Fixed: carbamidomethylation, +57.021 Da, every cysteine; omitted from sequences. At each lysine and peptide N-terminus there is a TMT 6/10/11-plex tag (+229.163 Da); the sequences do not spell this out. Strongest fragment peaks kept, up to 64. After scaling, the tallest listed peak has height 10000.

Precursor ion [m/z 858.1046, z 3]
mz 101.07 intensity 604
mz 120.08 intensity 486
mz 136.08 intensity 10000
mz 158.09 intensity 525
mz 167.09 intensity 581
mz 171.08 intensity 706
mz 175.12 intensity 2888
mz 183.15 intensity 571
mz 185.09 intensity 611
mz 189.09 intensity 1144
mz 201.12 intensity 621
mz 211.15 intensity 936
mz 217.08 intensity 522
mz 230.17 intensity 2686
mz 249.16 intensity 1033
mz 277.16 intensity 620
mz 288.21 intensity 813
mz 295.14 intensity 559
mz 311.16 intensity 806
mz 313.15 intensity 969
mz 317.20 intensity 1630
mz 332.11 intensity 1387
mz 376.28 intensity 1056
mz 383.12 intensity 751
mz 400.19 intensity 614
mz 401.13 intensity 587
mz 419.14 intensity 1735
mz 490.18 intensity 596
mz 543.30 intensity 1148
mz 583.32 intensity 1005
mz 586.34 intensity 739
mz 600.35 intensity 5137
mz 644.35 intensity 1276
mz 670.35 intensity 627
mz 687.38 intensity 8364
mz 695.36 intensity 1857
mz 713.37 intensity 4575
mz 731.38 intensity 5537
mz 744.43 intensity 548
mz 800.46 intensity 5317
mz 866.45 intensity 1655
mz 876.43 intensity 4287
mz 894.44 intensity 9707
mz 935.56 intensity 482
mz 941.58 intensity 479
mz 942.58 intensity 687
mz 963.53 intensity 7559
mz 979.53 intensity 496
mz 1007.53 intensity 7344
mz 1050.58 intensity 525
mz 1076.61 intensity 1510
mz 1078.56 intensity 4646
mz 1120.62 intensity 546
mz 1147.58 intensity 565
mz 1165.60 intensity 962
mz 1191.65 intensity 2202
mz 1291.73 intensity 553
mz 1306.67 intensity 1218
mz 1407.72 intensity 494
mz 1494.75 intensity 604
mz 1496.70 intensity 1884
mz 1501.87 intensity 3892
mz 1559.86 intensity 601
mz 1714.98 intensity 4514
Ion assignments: 101.07 [immonium Q], 136.08 [immonium Y], 158.09 [y1-NH3+], 171.08 [internal TS-H2O], 175.12 [y1+], 185.09 [internal SP], 189.09 [internal TS], 201.12 [internal IS], 217.08 [internal TD], 230.17 [tag ion], 249.16 [internal YL-CO], 277.16 [internal YL], 288.21 [y2+], 295.14 [internal PSQ-H2O], 313.15 [internal PSQ], 317.20 [b1+], 332.11 [internal TDD], 400.19 [internal SPSQ], 419.14 [internal STDD], 543.30 [b3+], 583.32 [y5-NH3+], 600.35 [y5+], 644.35 [b4+], 670.35 [y6-NH3+], 687.38 [y6+], 695.36 [y12-H2O++], 713.37 [b5-H2O+], 731.38 [b5+], 800.46 [y7+], 866.45 [a6+], 876.43 [b6-H2O+], 894.44 [b6+], 963.53 [y8+], 979.53 [a7+], 1007.53 [b7+], 1050.58 [a8+], 1076.61 [y9+], 1078.56 [b8+], 1147.58 [b9-H2O+], 1165.60 [b9+], 1191.65 [y10+], 1306.67 [y11+], 1407.72 [y12+], 1494.75 [y13+], 1496.70 [b12+]
Peptide: SPETSYLASTDDIYISPSQIR - 0.99
Calculated mass: 2571.2907 Da
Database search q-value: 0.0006
Neutral mass: 2571.292 Da

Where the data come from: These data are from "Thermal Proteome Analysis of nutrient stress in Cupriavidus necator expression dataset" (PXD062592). organism=Cupriavidus necator H16. Sample conditions: strain: H16; material: cells. Peptides were produced with trypsin as the protease. Spectra were acquired on Q Exactive. Where isotope peaks gave a fragment's charge, it was converted to its singly charged m/z.